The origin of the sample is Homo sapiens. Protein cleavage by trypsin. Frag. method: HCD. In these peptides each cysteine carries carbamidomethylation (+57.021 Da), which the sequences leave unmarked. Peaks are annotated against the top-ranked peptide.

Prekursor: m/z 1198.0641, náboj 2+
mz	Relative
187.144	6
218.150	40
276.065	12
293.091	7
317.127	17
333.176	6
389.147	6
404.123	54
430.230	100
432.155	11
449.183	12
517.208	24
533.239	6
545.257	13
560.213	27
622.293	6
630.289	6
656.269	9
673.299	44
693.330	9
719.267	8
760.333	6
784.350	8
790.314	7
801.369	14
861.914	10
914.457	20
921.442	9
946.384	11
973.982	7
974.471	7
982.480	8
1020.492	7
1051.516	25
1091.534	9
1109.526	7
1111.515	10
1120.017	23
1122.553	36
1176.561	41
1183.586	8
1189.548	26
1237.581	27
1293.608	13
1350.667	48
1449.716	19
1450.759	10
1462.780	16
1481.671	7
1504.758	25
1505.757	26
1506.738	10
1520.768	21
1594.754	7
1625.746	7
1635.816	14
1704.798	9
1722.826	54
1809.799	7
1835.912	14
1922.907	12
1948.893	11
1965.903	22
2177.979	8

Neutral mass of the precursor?
With 1.00728 as the proton mass, (m/z − 1.00728) × 2 = 2394.114 Da.

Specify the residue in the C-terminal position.
Lysine [K].

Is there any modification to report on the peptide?
Yes. Mods: carbamylation on the N-terminus.

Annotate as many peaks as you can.
218.150 [y2], 333.176 [y3], 430.230 [y4], 545.257 [y5], 801.369 [y7], 914.457 [y8], 1051.516 [y9], 1122.553 [y10], 1237.581 [y11], 1350.667 [y12], 1520.768 [y14], 1835.912 [y17], 982.480 [y18^2], 1120.017 [y20^2], 317.127 [b2], 432.155 [b3], 560.213 [b4], 673.299 [b5], 760.333 [b6], 946.384 [b8], 1481.671 [b13], 1594.754 [b14], 1722.826 [b15], 861.914 [b15^2], 1965.903 [b17], 2177.979 [b19], 784.350 [y7-17], 973.982 [y18-17^2], 1111.515 [y20-17^2], 656.269 [b5-17], 1704.798 [b15-18], 1189.548 [precursor-17^2], 276.065 [int. CD], 404.123 [int. CDQ], 517.208 [int. CDQI]

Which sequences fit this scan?
[Carbamyl]-ICDQISDAVLDAHLQQDPDAK (secure, 99%)

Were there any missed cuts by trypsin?
No missed cleavages.